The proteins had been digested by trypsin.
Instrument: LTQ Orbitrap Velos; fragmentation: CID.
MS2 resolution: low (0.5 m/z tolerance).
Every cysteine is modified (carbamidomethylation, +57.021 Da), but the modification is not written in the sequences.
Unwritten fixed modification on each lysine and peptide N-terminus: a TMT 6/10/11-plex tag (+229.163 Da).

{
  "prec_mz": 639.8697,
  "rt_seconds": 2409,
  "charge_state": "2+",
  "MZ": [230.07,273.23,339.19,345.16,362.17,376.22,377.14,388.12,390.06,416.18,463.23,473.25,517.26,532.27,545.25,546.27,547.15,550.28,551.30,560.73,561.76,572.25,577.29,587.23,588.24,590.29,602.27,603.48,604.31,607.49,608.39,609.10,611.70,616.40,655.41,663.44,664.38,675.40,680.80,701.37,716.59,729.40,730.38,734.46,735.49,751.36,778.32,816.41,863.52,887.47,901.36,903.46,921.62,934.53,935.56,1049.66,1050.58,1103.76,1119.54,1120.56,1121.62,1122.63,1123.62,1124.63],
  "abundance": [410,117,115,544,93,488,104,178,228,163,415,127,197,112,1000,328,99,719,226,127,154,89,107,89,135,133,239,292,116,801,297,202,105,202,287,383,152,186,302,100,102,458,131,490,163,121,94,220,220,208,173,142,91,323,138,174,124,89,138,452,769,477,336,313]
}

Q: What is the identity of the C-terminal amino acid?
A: The residue is lysine (K).

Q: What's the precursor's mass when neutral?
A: 1277.725 Da [(m/z − 1.00728) × 2].

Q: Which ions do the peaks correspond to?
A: y1+ = 376.22 | y2+ = 463.23 | y3+ = 550.28 | y4+ = 663.44 | y5+ = 734.46 | y6+ = 863.52 | y7+ = 934.53 | b1+ = 345.16 | b2+ = 416.18 | b3+ = 545.25 | b4+ = 616.40 | b5+ = 729.40 | b6+ = 816.41 | b7+ = 903.46 | y3-H2O+ = 532.27 | a2+ = 388.12 | a3+ = 517.26 | a5+ = 701.37 | y1+ M+1 = 377.14 | b3+ M+1 = 546.27 | y3+ M+1 = 551.30 | y4+ M+1 = 664.38 | b5+ M+1 = 730.38 | y5+ M+1 = 735.49 | y7+ M+1 = 935.56

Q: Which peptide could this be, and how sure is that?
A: DAEALSSK
Probability correct: 99%
Close rivals: none in contention